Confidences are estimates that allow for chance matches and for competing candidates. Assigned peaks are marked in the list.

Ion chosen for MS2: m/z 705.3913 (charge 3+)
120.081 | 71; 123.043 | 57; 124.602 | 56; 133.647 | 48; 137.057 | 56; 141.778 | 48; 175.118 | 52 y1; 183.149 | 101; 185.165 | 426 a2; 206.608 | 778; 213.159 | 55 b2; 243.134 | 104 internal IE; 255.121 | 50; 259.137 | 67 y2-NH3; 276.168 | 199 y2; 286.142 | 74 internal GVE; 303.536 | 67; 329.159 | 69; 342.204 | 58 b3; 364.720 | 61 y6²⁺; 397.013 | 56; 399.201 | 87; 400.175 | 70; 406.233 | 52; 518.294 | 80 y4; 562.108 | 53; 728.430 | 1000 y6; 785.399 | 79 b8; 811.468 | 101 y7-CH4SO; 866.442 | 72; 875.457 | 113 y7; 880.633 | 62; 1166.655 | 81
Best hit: VIEGTGVEVIEIM(+15.99)PILETR (90%)
Mods: oxidation on M13; Matched intensity: 56%; Neutral mass: 2113.152 Da

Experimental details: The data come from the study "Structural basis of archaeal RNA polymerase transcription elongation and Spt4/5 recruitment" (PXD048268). Organism: Pyrococcus furiosus. The sample: material: His-tag affinity eluate from cell lysate; genotype: His-tagged rpoD (RNA polymerase subunit D); treatment: pulldown bait: His-tagged RNA polymerase; time: 12 hours growth; medium: half-strength SME with yeast extract, peptone, pyruvate; setting: 95 °C, anaerobic. For digestion, trypsin was used. Spectra from Q Exactive HF.